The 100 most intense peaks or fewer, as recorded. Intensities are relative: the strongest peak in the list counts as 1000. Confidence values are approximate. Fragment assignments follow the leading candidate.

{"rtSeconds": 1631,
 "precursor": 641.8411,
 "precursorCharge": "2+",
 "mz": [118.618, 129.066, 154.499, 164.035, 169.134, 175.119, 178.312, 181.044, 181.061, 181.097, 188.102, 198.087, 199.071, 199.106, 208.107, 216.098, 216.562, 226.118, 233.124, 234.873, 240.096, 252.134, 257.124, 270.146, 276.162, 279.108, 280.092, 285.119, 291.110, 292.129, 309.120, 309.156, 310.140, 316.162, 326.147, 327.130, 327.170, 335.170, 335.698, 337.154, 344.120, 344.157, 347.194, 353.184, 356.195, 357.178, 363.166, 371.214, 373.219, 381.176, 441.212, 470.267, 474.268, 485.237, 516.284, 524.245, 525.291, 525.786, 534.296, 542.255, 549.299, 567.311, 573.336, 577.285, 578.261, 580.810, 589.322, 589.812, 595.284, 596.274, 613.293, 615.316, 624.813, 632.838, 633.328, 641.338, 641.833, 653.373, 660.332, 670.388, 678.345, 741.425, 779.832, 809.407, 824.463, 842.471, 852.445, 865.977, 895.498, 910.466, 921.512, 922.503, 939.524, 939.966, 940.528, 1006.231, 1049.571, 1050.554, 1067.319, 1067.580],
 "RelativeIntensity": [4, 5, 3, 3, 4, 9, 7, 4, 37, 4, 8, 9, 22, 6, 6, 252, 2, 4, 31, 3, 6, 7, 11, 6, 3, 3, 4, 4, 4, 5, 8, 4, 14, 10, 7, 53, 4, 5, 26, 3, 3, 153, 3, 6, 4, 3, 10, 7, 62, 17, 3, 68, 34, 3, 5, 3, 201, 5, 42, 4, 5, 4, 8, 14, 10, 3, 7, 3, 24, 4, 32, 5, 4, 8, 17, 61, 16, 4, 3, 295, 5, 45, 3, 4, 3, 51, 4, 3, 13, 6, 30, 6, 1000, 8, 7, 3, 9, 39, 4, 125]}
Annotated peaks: y1 175.12; y3 373.22; y4 474.27; y5 573.34; y6 670.39; y6++ 335.70; y7 741.43; y7++ 371.21; y8 842.47; y9 939.52; y9++ 470.27; y10 1067.58; y10++ 534.30; b2 216.10; b3 344.16; b4 441.21; b5 542.26; b6 613.29; b9 910.47; y3-NH3 356.20; y8-H2O 824.46; y9-H2O 921.51; y9-NH3 922.50; y10-H2O 1049.57; y10-NH3 1050.55; y10-H2O++ 525.29; y11-H2O++ 589.32; y11-NH3++ 589.81; b2-H2O 198.09; b2-NH3 199.07; b3-H2O 326.15; b3-NH3 327.13; b5-H2O 524.25; b6-H2O 595.28; a2 188.10; a3 316.16; precursor-H2O++ 632.84; precursor-NH3++ 633.33; internal PT-H2O 181.10; internal PT 199.11; internal QP 226.12; internal PTA-H2O 252.13; internal QQ 257.12; internal PTA 270.15; internal PTAPVT 567.31; y9 iso1 940.53
Proposed sequence: SQQPTAPVTPTR
Probability: 99%
Calculated monoisotopic mass: 1281.6677 Da | Mass error: -0.1 ppm | Backbone bonds with an ion: 9 of 11 | Observed mass: 1281.668 Da

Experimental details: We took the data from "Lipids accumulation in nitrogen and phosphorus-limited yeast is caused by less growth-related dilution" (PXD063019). The study's record names Yarrowia lipolytica and Rhodotorula toruloides. Recorded for this sample: strain: IFO0880; material: cells; method: label-free data-dependent acquisition, Orbitrap Fusion Lumos. Enzymatic digestion was performed using trypsin. Fragmentation type: HCD.